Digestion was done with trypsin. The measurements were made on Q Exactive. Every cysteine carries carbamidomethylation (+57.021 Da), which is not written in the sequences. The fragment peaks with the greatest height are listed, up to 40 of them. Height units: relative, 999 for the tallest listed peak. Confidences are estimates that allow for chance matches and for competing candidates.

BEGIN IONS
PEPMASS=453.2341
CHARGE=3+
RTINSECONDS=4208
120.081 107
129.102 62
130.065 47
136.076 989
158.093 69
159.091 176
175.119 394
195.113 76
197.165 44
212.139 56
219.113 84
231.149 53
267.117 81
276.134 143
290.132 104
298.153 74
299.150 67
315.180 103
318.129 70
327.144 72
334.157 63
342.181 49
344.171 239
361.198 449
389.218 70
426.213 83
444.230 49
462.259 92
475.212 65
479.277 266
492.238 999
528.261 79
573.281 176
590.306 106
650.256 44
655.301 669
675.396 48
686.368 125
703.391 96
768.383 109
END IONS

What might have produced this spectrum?
KWFQLYMWR, almost certain

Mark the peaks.
175.119 → y1
361.198 → y2
492.238 → y3
655.301 → y4
768.383 → y5
315.180 → b2
158.093 → b2 2+
590.306 → b4
703.391 → b5
344.171 → y2-NH3
475.212 → y3-NH3
298.153 → b2-NH3
573.281 → b4-NH3
686.368 → b5-NH3
675.396 → a5
276.134 → internal FQ
290.132 → internal MW-CO
318.129 → internal MW
334.157 → internal WF
389.218 → internal FQL
120.081 → imm. F
136.076 → imm. Y
159.091 → imm. W

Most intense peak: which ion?
Assignment for m/z 492.238: y3, i.e. the last 3 residues (MWR), charge 1+.